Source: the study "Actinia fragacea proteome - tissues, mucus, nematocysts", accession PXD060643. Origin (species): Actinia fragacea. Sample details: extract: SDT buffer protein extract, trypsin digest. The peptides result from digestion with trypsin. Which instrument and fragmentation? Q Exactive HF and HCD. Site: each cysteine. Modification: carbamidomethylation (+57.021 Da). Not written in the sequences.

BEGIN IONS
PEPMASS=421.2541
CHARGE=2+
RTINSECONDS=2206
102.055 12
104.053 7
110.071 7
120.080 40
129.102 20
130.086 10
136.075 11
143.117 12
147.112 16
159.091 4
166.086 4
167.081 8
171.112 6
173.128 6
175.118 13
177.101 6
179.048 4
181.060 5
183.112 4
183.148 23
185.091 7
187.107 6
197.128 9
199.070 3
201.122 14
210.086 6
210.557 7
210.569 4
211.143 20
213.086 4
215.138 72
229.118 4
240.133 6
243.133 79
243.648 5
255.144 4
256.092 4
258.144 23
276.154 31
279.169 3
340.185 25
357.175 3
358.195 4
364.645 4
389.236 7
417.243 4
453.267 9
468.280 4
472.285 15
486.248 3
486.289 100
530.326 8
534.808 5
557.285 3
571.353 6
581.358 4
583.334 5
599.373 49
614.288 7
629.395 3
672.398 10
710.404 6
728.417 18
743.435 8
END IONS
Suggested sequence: LELPELK
P(correct): 80%
Other contenders: something unlisted (20%)
Peak labels: 147.112 y1 +K | 389.236 y3 +EL | 486.289 y4 +P | 243.648 y4^2 | 599.373 y5 +L | 728.417 y6 +E | 243.133 b2 +LE | 453.267 b4 +LP | 129.102 y1-H2O | 130.086 y1-NH3 | 468.280 y4-H2O | 581.358 y5-H2O | 710.404 y6-H2O | 215.138 a2 | 183.148 internal LP-CO | 211.143 internal LP | 340.185 internal ELP | 102.055 immonium E